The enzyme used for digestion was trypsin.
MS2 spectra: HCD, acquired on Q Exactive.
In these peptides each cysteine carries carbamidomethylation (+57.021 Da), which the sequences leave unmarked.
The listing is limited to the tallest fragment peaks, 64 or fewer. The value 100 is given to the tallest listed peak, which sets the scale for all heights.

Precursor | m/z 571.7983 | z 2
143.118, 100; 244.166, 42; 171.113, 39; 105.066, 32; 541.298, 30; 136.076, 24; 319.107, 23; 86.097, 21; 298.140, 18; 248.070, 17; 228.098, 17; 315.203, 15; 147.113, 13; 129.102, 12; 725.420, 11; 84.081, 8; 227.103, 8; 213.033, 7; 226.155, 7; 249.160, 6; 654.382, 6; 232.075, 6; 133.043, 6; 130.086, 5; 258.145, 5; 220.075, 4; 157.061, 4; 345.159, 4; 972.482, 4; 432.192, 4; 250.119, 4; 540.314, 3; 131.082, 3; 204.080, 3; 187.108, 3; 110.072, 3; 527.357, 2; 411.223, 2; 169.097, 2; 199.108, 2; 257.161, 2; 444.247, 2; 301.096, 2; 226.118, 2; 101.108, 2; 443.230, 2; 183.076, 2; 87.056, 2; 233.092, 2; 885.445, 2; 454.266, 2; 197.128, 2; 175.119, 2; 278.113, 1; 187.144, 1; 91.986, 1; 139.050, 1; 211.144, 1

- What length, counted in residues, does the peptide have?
  Peptide length = 11 residues.

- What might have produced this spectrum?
  AVSCALPQ[Deamidated]APK 0.99

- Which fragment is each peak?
  Imm-K-NH3 (84.081), Imm-L/I (86.097), Imm-K (101.108), y1-H2O (129.102), y1-NH3 (130.086), Imm-C(cam) (133.043), a2 (143.118), y1 (147.113), int AP (169.097), b2 (171.113), int VS (187.108), int PQ[Deamidated]-CO (199.108), int CA-CO (204.080), int LP (211.144), int SC-CO (220.075), y2-H2O (226.155), int PQ[Deamidated] (227.103), int CA (232.075), y2 (244.166), int SC (248.070), b3 (258.145), int PQ[Deamidated]A (298.140), int SCA-H2O (301.096), y3 (315.203), int SCA (319.107), int CAL (345.159), int ALPQ[Deamidated] (411.223), int SCAL (432.192), y8++ (443.230), y4 (444.247), y5 (541.298), y6 (654.382), y7 (725.420), y8 (885.445), y9 (972.482)